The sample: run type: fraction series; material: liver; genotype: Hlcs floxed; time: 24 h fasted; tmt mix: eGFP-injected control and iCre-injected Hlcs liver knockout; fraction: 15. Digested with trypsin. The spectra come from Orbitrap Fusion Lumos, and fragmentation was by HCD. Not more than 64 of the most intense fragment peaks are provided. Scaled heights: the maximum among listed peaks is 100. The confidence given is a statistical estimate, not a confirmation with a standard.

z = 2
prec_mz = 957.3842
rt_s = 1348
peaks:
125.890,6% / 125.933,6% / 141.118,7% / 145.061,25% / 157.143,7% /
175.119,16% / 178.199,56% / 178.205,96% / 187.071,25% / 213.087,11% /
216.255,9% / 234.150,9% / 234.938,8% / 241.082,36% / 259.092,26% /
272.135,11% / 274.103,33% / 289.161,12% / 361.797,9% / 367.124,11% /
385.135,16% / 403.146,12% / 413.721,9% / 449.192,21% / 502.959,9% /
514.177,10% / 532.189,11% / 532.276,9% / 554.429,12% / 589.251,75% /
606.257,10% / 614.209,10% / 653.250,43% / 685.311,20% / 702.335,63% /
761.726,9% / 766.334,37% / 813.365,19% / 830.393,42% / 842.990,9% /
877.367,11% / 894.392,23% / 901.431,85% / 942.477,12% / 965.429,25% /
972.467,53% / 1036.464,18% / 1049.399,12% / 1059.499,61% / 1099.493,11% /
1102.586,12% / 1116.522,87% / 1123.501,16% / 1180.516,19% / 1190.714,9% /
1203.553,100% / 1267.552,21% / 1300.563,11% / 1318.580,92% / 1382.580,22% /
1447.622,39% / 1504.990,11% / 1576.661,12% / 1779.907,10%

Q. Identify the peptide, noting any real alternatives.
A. SGEEEDSGSAAQLGM[+15.9949]C[+57.0215]NR
Certainty: 99%

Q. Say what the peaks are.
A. 145.061 b2 | 175.119 y1 | 272.135 y2-17 | 274.103 b3 | 289.161 y2 | 385.135 b4-18 | 403.146 b4 | 449.192 y3 | 514.177 b5-18 | 532.189 b5 | 589.251 y5-64 | 653.250 y5 | 702.335 y6-64 | 766.334 y6 | 830.393 y7-64 | 877.367 y7-17 | 894.392 y7 | 901.431 y8-64 | 965.429 y8 | 972.467 y9-64 | 1036.464 y9 | 1059.499 y10-64 | 1116.522 y11-64 | 1123.501 y10 | 1180.516 y11 | 1203.553 y12-64 | 1267.552 y12 | 1318.580 y13-64 | 1382.580 y13 | 1447.622 y14-64 | 1576.661 y15-64

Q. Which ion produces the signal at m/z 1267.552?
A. What appears at m/z 1267.552 is y12, namely the last 12 residues (SGSAAQLGMCNR), charge 1+.

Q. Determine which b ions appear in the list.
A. b2, b3, b4 and b5.

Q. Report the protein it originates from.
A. Huntingtin (Htt, P42859), residues 1853 to 1870.

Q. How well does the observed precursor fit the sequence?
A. Theory gives m/z 957.3836; the error is then +0.6 ppm.